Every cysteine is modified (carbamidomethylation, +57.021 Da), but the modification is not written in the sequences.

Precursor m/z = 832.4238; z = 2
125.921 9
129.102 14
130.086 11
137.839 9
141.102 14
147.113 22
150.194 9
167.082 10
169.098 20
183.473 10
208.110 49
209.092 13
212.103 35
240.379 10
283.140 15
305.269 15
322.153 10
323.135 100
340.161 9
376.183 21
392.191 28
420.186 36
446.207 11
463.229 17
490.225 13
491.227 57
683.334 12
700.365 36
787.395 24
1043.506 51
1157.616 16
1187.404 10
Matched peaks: y1-H2O 129.102, y1-NH3 130.086, int(PA-CO) 141.102, y1 147.113, int(PA) 169.098, b2-H2O 208.110, b2-NH3 209.092, int(PN) 212.103, int(NPA) 283.140, b3-H2O 322.153, b3-NH3 323.135, b3 340.161, y3 376.183, b4-NH3 420.186, y4 490.225, b5-NH3 491.227, y6-NH3 683.334, y6 700.365, y7 787.395, y10 1043.506
Putative IDs:
1) QPNPALGAQSPLNNDK (high)
Elemental formula: C70H114N22O25 | Precursor mass error: +0.3 ppm | Share of listed intensity explained: 79% | Backbone bonds with an ion: 7 of 15 | Species: Cupriavidus necator

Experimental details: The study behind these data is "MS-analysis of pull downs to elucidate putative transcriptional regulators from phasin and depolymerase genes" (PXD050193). Sample origin: Cupriavidus necator H16. Experimental condition: strain: Re2058/pCB113 (derived from H16); material: promoter pull-down eluate from crude protein extract; medium: mineral salts medium with canola oil and urea; treatment: promoter DNA pull-down. The proteins underwent trypsin digestion. The mass spectrometer used for acquisition was Q Exactive HF. Fragment peaks have been charge-reduced to 1+ wherever their charge could be determined.